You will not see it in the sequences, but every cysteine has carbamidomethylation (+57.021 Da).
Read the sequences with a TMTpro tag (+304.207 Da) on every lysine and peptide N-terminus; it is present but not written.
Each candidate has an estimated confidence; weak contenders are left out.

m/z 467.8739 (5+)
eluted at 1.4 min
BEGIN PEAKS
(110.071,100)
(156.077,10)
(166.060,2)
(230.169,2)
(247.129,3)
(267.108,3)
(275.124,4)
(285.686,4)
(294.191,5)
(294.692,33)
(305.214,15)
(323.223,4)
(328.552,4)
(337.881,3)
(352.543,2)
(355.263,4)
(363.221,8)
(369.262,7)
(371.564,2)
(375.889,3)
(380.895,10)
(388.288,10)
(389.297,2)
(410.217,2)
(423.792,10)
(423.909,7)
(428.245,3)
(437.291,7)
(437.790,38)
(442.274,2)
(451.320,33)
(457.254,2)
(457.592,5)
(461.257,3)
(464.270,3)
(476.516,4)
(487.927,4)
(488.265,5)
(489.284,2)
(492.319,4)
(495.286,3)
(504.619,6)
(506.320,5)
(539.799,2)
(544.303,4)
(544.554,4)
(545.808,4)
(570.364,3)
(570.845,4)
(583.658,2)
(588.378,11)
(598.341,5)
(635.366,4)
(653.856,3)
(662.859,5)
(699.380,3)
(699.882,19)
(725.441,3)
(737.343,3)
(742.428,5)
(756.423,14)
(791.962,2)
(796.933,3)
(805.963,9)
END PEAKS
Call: KHHEEEIVHHK
Confidence: 99%
Alternative assignments: none found
Molecular formula: C86[13C]21H170N24[15N]6O27
Calculated mass: 2334.3378 Da
Precursor mass error: -2.0 ppm
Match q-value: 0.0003
Source protein: ATPase inhibitor, mitochondrial (ATP5IF1, Q9UII2)
Species: Homo sapiens
Labelled peaks: 451.32: y1+ +K, 588.38: y2+ +H, 294.69: y2++, 725.44: y3+ +H, 363.22: y3++, 598.34: y7++, 662.86: y8++ +E, 487.93: y9+++ +H, 369.26: b1++ +K, 437.79: b2++ +H, 506.32: b3++ +H, 337.88: b3+++, 570.85: b4++ +E, 380.90: b4+++, 635.37: b5++ +E, 423.91: b5+++, 699.88: b6++ +E, 756.42: b7++ +I, 504.62: b7+++, 805.96: b8++ +V, 570.36: y2-H2O+, 653.86: y8-H2O++, 464.27: precursor-H2O^5, 247.13: int(HH-CO), 267.11: int(HE), 275.12: int(HH), 110.07: immonium H, 305.21: tag ion, 488.27: y9+++ isotope

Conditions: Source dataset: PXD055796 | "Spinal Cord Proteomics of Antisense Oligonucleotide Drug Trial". Organism of origin: Homo sapiens. Conditions of this sample: run type: fraction series; material: spinal cord tissue; extract: high-pH reversed-phase peptide fraction; fraction: 87. The protease here was trypsin. These are HCD spectra acquired on Orbitrap Astral.